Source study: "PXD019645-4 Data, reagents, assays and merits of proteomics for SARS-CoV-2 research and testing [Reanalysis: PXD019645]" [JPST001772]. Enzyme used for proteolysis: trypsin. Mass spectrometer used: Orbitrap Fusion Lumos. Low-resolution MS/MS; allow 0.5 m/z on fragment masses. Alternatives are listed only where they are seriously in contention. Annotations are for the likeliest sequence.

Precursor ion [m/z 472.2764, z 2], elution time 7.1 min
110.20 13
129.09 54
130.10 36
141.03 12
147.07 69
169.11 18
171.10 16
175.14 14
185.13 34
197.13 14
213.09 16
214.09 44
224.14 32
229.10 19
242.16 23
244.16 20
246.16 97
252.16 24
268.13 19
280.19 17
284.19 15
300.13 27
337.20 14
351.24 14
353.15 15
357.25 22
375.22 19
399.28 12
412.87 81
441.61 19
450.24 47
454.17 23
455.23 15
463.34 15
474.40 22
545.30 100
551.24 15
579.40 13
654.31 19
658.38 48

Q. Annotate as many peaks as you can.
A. 147.07: y1 +K, 246.16: y2 +V, 375.22: y3 +E, 545.30: y5 +VA, 185.13: b2 +LA, 300.13: b3 +D, 399.28: b4 +V, 129.09: y1-H2O, 229.10: y2-NH3, 551.24: b6-H2O, 463.34: precursor-H2O++

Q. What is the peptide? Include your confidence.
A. LADVVAEVK (confidence 95%)

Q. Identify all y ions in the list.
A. y1, y2, y3 and y5.

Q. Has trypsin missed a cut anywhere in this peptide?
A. No missed sites.

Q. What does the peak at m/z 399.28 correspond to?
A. You are looking at b4 at m/z 399.28, which corresponds to the first 4 residues (LADV), charge 1+.

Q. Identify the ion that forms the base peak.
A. The ion y5 gives the peak at m/z 545.30; it corresponds to the last 5 residues (VAEVK), charge 1+.